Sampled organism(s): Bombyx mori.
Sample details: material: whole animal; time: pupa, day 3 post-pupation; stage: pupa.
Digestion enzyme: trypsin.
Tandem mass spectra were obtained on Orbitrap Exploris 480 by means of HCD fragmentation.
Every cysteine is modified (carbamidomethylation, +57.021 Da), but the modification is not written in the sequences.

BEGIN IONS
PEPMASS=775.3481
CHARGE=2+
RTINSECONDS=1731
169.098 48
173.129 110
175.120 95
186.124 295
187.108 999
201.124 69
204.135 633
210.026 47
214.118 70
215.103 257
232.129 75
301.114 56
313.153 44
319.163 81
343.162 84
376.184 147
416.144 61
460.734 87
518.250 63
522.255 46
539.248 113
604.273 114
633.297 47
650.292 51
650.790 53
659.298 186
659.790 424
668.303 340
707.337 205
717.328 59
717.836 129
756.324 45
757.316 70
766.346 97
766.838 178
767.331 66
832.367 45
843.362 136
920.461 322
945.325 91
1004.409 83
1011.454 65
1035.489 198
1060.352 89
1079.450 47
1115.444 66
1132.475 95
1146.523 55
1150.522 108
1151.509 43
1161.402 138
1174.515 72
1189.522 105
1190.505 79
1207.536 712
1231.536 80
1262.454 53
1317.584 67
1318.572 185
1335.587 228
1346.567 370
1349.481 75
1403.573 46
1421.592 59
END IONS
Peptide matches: {"DVQGDDGRPAYGDGK": 0.99}
Modified residues: none
Calculated monoisotopic mass: 1548.6805 Da
Error: +0.8 ppm
Explained intensity: 80%
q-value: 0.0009
Cleavage: one end was not made by the enzyme
Residues the ladder does not order: G7-R8, P9-A10, G14-K15
Peak assignments:
169.098 → int(PA)
186.124 → y2-H2O
187.108 → a2
204.135 → y2
215.103 → b2
301.114 → int(QGD)
319.163 → y3
343.162 → b3
376.184 → y4
416.144 → int(QGDD)
460.734 → y9++
518.250 → y10++
539.248 → y5
604.273 → y12++
659.298 → y13-H2O++
659.790 → y13-NH3++
668.303 → y13++
707.337 → y7
717.836 → y14++
766.346 → precursor-H2O++
766.838 → precursor-NH3++
843.362 → b8
920.461 → y9
1011.454 → b10
1035.489 → y10
1146.523 → a11
1150.522 → y11
1174.515 → b11
1189.522 → y12-H2O
1190.505 → y12-NH3
1207.536 → y12
1231.536 → b12
1317.584 → y13-H2O
1318.572 → y13-NH3
1335.587 → y13
1346.567 → b13